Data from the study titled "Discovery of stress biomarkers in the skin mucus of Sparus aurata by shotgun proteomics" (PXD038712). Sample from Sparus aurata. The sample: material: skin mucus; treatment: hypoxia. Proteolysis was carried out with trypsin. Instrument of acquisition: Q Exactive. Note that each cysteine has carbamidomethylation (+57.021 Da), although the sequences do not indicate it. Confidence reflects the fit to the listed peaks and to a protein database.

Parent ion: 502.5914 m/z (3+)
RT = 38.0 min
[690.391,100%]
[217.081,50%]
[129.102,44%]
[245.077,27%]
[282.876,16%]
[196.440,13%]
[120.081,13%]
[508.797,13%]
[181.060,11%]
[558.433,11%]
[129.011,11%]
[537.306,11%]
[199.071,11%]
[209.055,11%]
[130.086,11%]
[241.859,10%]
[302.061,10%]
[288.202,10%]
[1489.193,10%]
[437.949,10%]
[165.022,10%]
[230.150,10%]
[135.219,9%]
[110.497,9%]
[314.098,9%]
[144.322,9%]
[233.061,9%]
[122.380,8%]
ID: DESTGPTKPFITGR
Reliability: 90%
Formula: C65H104N18O23; Calculated monoisotopic mass: 1504.7522 Da; Share of listed intensity explained: 49%; Source protein: Scinderin like a (scinla, A0A671V506); Position in protein: 343-356; Observed mass: 1504.752 Da; Order not fixed by the main ion series: D1-E2, S3-T4, P6-K8, P9-R14
Annotated peaks:
120.08 immonium F
217.08 a2
230.15 int TK
245.08 b2
314.10 b3-H2O
508.80 y9²⁺
537.31 y10²⁺
690.39 y6